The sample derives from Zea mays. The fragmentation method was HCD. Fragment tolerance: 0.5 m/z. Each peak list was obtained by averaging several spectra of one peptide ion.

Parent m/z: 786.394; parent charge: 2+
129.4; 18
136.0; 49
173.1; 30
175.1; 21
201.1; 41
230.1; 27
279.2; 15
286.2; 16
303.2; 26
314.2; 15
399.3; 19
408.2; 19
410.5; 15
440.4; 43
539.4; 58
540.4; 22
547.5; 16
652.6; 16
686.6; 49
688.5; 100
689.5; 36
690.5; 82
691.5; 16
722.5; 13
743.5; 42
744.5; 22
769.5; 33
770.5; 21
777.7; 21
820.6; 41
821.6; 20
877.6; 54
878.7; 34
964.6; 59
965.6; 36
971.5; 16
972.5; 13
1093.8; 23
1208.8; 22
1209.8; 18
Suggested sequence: AEYDESGPAIVHRK
Certainty: almost certain
Modifications: none
Formula: C68H106N20O23
Theoretical neutral mass: 1570.7740 Da
Bond coverage: 10 of 13
Ion assignments:
mz,ion
964.6,y9
539.4,y4
877.6,y8
136.0,immonium Y
686.6,y12 2+
440.4,y3
201.1,b2
820.6,y7
965.6,y9 13C
878.7,y8 13C
173.1,a2
303.2,y2
1093.8,y10
540.4,y4 13C
1208.8,y11
777.7,precursor-H2O 2+
821.6,y7 13C
1209.8,y11 13C
547.5,y10 2+
286.2,y2-NH3
652.6,y5